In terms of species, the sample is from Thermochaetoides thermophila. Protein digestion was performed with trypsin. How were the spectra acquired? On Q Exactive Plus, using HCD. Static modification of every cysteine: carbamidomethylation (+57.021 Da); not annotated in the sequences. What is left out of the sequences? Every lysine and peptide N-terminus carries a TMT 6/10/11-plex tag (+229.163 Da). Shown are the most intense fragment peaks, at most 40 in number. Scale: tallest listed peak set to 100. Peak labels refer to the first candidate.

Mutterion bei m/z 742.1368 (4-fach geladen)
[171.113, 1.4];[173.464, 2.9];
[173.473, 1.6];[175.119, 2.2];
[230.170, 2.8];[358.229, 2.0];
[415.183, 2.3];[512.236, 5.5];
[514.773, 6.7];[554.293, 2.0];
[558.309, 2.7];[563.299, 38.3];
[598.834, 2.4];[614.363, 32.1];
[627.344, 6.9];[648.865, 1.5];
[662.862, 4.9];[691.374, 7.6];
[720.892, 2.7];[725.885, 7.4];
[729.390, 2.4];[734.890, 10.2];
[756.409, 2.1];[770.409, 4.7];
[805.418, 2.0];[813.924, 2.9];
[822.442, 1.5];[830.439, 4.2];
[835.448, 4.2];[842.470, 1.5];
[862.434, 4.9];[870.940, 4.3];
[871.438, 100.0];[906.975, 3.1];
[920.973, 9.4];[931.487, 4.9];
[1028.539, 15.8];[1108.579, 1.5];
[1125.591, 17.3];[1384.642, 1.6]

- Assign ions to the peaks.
  int(VA) 171.113
y1 175.119
whole tag 230.170
b1 358.229
int(PTTD) 415.183
int(PPTTD) 512.236
y9²⁺ 514.773
y10-H2O²⁺ 554.293
b3 558.309
y10²⁺ 563.299
b9²⁺ 598.834
y5 614.363
b10²⁺ 627.344
b11²⁺ 662.862
b12²⁺ 691.374
b13-H2O²⁺ 725.885
y6 729.390
b13²⁺ 734.890
b14²⁺ 770.409
b15-NH3²⁺ 805.418
b15²⁺ 813.924
y7 830.439
b5 842.470
b16-H2O²⁺ 862.434
b16²⁺ 871.438
b17²⁺ 920.973
y8 931.487
y9 1028.539
y10 1125.591

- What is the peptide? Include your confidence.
  QAEQRPSVAGAGSASDVPPTTDPLTQR
Certainty: very high

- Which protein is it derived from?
  Uncharacterized protein (CTHT_0014170, G0S1M8, Chaetomium thermophilum), residues 332 to 358.

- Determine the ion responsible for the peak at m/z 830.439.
  The signal at m/z 830.439 is annotated y7: the last 7 residues (TDPLTQR), charge 1+.

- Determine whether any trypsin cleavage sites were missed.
  It has none.